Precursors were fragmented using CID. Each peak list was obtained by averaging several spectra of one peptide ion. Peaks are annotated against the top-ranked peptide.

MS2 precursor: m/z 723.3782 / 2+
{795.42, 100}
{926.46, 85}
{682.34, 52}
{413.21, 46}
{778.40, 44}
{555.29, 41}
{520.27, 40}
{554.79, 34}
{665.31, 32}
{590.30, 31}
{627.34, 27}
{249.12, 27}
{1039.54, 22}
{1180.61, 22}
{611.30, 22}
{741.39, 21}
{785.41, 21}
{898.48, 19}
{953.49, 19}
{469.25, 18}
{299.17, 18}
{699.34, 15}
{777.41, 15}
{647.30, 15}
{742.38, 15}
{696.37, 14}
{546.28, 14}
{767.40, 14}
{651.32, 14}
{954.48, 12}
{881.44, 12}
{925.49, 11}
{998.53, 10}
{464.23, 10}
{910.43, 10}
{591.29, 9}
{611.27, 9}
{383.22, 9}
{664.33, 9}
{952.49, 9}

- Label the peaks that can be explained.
  249.12 (y2 +VM), 520.27 (y5 +LSA), 651.32 (y6 +M), 299.17 (b3 +NLA), 413.21 (b4 +N), 611.30 (b6 +PT), 682.34 (b7 +A), 795.42 (b8 +L), 926.46 (b9 +M), 1039.54 (b10 +L), 664.33 (b7-H2O), 665.31 (b7-NH3), 777.41 (b8-H2O), 778.40 (b8-NH3), 898.48 (a9), 383.22 (int(PTAL)), 627.34 (int(PTALML))

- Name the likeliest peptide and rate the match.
  * NLANPTALMLSAVM | 99%

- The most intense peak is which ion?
  At m/z 795.42 the ion is b8, which denotes the first 8 residues (NLANPTAL), charge 1+.

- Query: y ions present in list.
  y2, y5 and y6.

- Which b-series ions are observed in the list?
  b3, b4, b6, b7, b8, b9 and b10.